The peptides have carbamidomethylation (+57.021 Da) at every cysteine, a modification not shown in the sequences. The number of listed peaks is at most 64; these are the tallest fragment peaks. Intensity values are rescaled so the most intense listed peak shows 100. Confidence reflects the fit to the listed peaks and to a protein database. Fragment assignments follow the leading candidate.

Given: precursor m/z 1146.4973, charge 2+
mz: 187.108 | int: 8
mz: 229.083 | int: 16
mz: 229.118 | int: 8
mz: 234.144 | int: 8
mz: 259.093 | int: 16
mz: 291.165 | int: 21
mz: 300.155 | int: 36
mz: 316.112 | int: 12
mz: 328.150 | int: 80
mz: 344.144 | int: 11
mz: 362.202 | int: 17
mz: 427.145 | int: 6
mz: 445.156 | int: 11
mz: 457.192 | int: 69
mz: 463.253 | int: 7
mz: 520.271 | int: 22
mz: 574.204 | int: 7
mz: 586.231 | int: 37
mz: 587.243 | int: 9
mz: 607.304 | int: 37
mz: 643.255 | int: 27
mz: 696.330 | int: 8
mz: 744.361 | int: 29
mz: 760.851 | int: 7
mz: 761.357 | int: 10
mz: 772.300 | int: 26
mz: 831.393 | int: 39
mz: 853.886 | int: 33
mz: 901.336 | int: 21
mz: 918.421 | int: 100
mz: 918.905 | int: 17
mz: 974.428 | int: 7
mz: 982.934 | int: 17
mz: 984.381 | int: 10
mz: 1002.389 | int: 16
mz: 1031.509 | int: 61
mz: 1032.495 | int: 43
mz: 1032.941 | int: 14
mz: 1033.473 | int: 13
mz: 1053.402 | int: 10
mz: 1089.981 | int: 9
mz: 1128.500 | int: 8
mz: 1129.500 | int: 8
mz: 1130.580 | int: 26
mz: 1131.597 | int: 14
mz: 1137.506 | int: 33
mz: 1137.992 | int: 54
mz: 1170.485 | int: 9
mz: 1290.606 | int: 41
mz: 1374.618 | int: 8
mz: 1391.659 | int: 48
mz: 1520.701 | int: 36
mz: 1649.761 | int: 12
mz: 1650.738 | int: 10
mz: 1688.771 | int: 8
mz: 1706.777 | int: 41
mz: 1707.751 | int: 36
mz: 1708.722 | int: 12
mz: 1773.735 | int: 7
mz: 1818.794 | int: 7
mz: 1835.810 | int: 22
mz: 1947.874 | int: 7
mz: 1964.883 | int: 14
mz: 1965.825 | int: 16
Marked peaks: y2 (234.144), y3 (291.165), y4 (362.202), y5 (463.253), y6 (520.271), y7 (607.304), y8 (744.361), y9 (831.393), y10 (918.421), y11 (1031.509), y12 (1130.580), y13 (1290.606), y14 (1391.659), y14(2+) (696.330), y15 (1520.701), y15(2+) (760.851), y16 (1649.761), y17 (1706.777), y17(2+) (853.886), y18 (1835.810), y19(2+) (982.934), y21(2+) (1089.981), b2 (229.083), b3 (328.150), b4 (457.192), b5 (586.231), b6 (643.255), b7 (772.300), b8 (901.336), b9 (1002.389), y14-17 (1374.618), y17-18 (1688.771), y18-17 (1818.794), y19-17(2+) (974.428), b9-18 (984.381), a3 (300.155), parent-18(2+) (1137.506), parent-17(2+) (1137.992), int(VE) (229.118), int(EE) (259.093), int(EEG) (316.112), int(DVE) (344.144), int(EEGE) (445.156), y15(2+) 13C (761.357)
Top hit: (+42.01)-ADVEEGEETCVLSSHSGTAGSK
Posterior probability: 0.99
Intensity explained: 81% | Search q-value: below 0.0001 | Protein match: RING-box protein 2 (Rnf7, A0A8C2MV87) | Residues: 2-23 | Organism: Cricetulus griseus | Stretches of unproven order: S21-K22

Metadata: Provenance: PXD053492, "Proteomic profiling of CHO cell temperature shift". Origin (species): Cricetulus griseus. The digesting enzyme was trypsin. Note that the data were acquired on Orbitrap Eclipse with HCD fragmentation.